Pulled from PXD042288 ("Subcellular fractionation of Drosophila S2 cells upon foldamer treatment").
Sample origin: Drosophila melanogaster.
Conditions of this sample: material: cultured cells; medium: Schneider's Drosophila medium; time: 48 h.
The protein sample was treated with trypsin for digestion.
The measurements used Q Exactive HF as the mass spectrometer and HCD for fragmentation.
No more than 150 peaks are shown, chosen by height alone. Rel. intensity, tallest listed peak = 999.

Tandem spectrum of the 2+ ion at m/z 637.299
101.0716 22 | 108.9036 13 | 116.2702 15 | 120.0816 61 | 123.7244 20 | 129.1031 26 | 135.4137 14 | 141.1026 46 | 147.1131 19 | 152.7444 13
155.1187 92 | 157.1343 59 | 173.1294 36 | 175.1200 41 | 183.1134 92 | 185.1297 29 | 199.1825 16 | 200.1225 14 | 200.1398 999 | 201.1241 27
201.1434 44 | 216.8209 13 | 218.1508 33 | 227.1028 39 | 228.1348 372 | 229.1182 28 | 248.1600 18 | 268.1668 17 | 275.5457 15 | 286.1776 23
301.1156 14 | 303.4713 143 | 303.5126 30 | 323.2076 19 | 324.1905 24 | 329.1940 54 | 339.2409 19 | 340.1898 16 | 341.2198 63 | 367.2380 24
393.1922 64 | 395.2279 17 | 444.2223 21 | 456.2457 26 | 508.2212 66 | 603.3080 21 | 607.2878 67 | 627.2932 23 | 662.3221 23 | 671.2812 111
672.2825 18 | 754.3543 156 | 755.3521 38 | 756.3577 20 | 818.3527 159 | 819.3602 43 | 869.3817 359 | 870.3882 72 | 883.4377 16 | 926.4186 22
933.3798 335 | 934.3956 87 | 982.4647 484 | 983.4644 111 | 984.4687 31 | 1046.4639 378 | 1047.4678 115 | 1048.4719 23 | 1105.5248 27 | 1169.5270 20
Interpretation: NIIDFYDM[+15.9949]AR
ID confidence: firm
Elemental formula: C56H84N14O18S; Calculated monoisotopic mass: 1272.5809 Da; Share of listed intensity explained: 79%; Protein's organism: Drosophila melanogaster; Observed mass: 1272.583 Da
Peaks accounted for: a2 200.1398 | y8-CH4SO 982.4647 | y8 1046.4639 | b2 228.1348 | y7-CH4SO 869.3817 | y7 933.3798 | y6 818.3527 | y6-CH4SO 754.3543 | y8 13C 1047.4678 | y8-CH4SO 13C 983.4644 | y5 671.2812 | y7-CH4SO 13C 870.3882 | y5-CH4SO 607.2878 | y4 508.2212 | y3 393.1922 | b3 341.2198 | imm(F) 120.0816 | y3-CH4SO 329.1940 | a2 13C 201.1434 | y6 13C 819.3602 | y1 175.1200 | y6-CH4SO 13C 755.3521 | y8-CH4SO 13C2 984.4687 | internal ID 229.1182 | internal ID-CO 201.1241 | b4 456.2457 | b3-NH3 324.1905 | y8 13C2 1048.4719 | y4-CH4SO 444.2223 | y6-CH4SO 13C2 756.3577 | b3-H2O 323.2076 | y5 13C 672.2825